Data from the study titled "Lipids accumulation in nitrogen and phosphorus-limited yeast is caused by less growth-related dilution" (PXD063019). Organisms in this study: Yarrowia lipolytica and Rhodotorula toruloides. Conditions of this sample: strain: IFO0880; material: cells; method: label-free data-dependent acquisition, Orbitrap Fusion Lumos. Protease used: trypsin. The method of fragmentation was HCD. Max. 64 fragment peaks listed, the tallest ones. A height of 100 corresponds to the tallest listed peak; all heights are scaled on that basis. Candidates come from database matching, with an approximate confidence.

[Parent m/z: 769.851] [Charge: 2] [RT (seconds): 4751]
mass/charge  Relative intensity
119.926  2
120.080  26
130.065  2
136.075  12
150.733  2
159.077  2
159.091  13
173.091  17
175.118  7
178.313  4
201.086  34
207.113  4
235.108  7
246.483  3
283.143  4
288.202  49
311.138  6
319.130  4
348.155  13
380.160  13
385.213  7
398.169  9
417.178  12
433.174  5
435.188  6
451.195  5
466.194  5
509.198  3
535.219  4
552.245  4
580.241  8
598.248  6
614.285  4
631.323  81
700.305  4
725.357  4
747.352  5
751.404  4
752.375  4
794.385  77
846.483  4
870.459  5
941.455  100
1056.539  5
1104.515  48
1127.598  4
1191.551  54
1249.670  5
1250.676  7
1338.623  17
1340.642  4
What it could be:
1) AEFSYFYPMDIR, probability 0.99
Modified residues: none | Formula: C73H99N15O20S | Calculated monoisotopic mass: 1537.6912 Da | Backbone bonds with an ion: 8 of 11 | Neutral mass: 1537.687 Da | Residues the ladder does not order: A1-E2, P8-D10
Matched peaks: 175.118 (y1) | 288.202 (y2) | 631.323 (y5) | 794.385 (y6) | 941.455 (y7) | 1104.515 (y8) | 1191.551 (y9) | 1338.623 (y10) | 201.086 (b2) | 348.155 (b3) | 435.188 (b4) | 598.248 (b5) | 417.178 (b4-H2O) | 580.241 (b5-H2O) | 173.091 (a2) | 207.113 (internal FS-CO) | 235.108 (internal FS) | 283.143 (internal YF-CO) | 311.138 (internal YF) | 380.160 (internal FSY-H2O) | 398.169 (internal FSY) | 120.080 (imm. F) | 136.075 (imm. Y)